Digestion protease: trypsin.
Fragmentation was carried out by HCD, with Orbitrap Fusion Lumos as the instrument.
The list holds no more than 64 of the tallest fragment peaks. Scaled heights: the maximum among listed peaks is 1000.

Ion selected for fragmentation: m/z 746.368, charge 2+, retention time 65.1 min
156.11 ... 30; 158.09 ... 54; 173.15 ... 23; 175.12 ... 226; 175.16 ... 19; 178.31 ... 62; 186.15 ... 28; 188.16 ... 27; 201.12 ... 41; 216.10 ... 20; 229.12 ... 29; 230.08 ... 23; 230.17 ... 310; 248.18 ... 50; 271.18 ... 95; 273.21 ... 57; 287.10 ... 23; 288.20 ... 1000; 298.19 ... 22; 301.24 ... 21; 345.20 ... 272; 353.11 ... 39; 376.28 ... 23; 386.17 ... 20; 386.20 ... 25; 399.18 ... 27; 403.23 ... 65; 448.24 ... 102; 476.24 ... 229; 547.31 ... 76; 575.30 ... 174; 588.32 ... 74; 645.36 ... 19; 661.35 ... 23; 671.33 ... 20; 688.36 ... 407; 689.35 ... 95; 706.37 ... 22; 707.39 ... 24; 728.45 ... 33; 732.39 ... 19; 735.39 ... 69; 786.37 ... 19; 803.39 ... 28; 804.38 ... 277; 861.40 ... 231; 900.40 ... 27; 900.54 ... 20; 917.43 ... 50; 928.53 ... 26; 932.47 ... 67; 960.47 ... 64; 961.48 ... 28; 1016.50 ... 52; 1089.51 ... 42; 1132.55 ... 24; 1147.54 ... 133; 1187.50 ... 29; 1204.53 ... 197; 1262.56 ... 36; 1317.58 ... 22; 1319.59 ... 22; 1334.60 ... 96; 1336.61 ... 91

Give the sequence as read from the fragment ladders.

The neutral mass of the precursor (m/z 746.368, 2+) is 1490.721 Da.

Reading the y ions from the C-terminus, with water plus a proton (19.018) as the start:
y1 175.12: +156.10 = R
y2 288.20: +113.08 = L/I
y3 403.23: +115.03 = D
y? 688.36: +285.13 = a gap consistent with E + R, or V + W
y? 803.39: +115.03 = D
y? 917.43: +114.04 = N
y? 1016.50: +99.07 = V
y? 1147.54: +131.04 = M
Mass difference, last y ion to MH+: 344.19 = D with the terminal +229.16

Stepping through the b ions from the N-terminus, beginning from a proton (1.007):
b1 345.20: +344.19 = D with the terminal +229.16
b2 476.24: +131.04 = M
b3 575.30: +99.06 = V
b4 689.35: +114.05 = N
b5 804.38: +115.03 = D
b6 861.40: +57.02 = G
b7 960.47: +99.07 = V
b8 1089.51: +129.04 = E
b9 1204.53: +115.02 = D
Spacing between the final b ion and MH+ minus water: 269.19 = a gap consistent with L/I + R

The matched peptide is [+229.1629]-DMVNDGVEDLR, calculated mass 1490.724 Da. Telling L from I takes more than these masses.

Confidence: 0.99
Ions assigned: [(288.20, "y2"), (688.36, "y6"), (230.17, "tag ion"), (804.38, "b5"), (345.20, "b1"), (861.40, "b6"), (476.24, "b2"), (175.12, "y1"), (1204.53, "b9"), (575.30, "b3"), (1147.54, "y10"), (448.24, "a2"), (689.35, "b4"), (271.18, "y2-NH3"), (547.31, "a3"), (932.47, "a7"), (403.23, "y3"), (960.47, "b7"), (158.09, "y1-NH3"), (1016.50, "y9"), (917.43, "y8"), (1089.51, "b8"), (201.12, "VE-CO internal"), (229.12, "VE internal"), (1187.50, "b9-NH3"), (803.39, "y7"), (900.40, "y8-NH3"), (386.20, "y3-NH3"), (230.08, "ND internal"), (661.35, "a4"), (287.10, "NDG internal"), (386.17, "VNDG internal"), (671.33, "b4-H2O"), (786.37, "b5-H2O")]